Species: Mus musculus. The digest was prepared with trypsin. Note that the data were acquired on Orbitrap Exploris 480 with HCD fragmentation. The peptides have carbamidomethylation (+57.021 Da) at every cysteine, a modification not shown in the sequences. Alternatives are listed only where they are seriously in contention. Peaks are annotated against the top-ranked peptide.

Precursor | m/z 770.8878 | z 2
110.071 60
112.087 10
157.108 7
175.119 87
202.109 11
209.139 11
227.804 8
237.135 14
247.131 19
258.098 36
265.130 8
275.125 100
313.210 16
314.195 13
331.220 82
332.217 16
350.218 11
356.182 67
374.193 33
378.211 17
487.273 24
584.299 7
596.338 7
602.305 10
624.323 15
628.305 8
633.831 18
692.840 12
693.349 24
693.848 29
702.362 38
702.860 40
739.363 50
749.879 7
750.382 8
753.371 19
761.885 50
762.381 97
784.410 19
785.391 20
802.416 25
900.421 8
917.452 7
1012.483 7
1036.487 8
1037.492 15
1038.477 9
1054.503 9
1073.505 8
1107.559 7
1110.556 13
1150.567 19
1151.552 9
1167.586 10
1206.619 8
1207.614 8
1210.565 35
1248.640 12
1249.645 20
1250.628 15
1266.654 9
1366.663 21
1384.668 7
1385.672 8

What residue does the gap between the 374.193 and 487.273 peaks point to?
The gap comes to 113.080. The residue that fits is leucine or isoleucine (L/I), residue mass 113.084.

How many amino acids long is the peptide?
Residue count: 12.

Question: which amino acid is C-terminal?
That is arginine (R).

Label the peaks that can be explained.
175.119 [y(1)], 331.220 [y(2)], 802.416 [y(6)], 917.452 [y(7)], 1054.503 [y(8)], 1167.586 [y(9)], 584.299 [y(9)++], 1266.654 [y(10)], 633.831 [y(10)++], 702.362 [y(11)++], 275.125 [b(2)], 374.193 [b(3)], 487.273 [b(4)], 739.363 [b(6)], 1210.565 [b(10)], 1366.663 [b(11)], 157.108 [y(1)-H2O], 313.210 [y(2)-H2O], 314.195 [y(2)-NH3], 784.410 [y(6)-H2O], 785.391 [y(6)-NH3], 900.421 [y(7)-NH3], 1036.487 [y(8)-H2O], 1150.567 [y(9)-NH3], 1248.640 [y(10)-H2O], 693.349 [y(11)-H2O++], 693.848 [y(11)-NH3++], 356.182 [b(3)-H2O], 247.131 [a(2)], 761.885 [precursor-H2O++], 762.381 [precursor-NH3++], 209.139 [int HV-CO], 237.135 [int HV], 350.218 [int HVL], 110.071 [H immonium], 112.087 [R-NH3 immonium], 702.860 [y(11)++ iso1]

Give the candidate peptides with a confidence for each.
HHVLHDQEVDRR [high]

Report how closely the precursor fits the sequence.
That is an error of -2.9 ppm, since the calculated m/z is 770.8900.

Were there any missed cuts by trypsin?
1, C-terminal to R11.

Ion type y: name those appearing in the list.
y1, y2, y6, y7, y8, y9, y10 and y11.